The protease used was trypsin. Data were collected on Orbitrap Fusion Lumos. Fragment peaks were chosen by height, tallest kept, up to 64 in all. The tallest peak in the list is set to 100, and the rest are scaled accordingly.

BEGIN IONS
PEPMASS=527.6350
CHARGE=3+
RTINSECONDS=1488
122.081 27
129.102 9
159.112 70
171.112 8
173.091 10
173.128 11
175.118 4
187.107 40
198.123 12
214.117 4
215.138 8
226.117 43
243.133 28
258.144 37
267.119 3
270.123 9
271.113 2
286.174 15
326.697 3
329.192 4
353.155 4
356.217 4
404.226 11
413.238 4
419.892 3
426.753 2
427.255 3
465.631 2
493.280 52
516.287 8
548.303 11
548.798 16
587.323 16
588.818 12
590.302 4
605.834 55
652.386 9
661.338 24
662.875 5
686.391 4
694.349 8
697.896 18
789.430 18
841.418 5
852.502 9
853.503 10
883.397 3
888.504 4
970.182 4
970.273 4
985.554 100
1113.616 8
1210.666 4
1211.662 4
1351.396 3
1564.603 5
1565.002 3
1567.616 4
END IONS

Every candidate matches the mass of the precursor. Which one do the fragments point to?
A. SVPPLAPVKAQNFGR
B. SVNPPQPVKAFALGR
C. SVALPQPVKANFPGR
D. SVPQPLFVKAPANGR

The answer is C. For the b and y ions, the match counts are 3 for A, 3 for B, 14 for C and 3 for D.

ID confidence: firm
Interpreted peaks:
985.554  y9
159.112  a2
605.834  y11^2
493.280  y9^2
226.117  int(PQ)
187.107  b2
258.144  b3
661.338  y6
789.430  y7
697.896  y13^2
548.798  y10-NH3^2
198.123  int(PQ-CO)
171.112  int(VA)
1113.616  y10
1211.662  y11 13C
329.192  y3
1210.666  y11
590.302  y5
175.118  y1
888.504  y8